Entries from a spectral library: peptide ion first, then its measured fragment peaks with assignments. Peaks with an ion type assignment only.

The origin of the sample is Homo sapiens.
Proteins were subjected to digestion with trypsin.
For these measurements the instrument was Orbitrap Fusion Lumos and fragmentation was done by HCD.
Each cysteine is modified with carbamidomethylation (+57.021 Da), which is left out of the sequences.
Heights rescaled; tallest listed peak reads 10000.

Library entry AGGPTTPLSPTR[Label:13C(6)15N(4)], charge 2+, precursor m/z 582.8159
[185.13,626] [y1],
[186.09,271] [b3],
[212.10,308] [int GGP],
[313.15,290] [int GGPT],
[340.70,660] [y6++],
[366.18,329] [b5-H2O],
[382.22,566] [y7-H2O++],
[383.23,640] [y3],
[391.22,275] [y7++],
[467.22,988] [b6-H2O],
[470.26,464] [y4],
[485.23,320] [b6],
[490.28,705] [y9++],
[509.78,292] [y10-H2O++],
[564.27,429] [b7-H2O],
[574.30,995] [precursor-NH3++],
[680.40,10000] [y6],
[781.44,1652] [y7],
[882.50,1001] [y8],
[979.53,333] [y9]
Estimated confidence: almost certain, 99%

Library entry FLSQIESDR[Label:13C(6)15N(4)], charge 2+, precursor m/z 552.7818
[120.08,4514] [immonium F],
[185.13,1958] [y1],
[233.16,5625] [a2],
[261.16,1969] [b2],
[387.19,938] [y3],
[516.23,1840] [y4],
[543.78,405] [precursor-H2O++],
[629.31,2822] [y5],
[757.37,1456] [y6],
[844.40,10000] [y7]
Estimated confidence: almost certain, 99%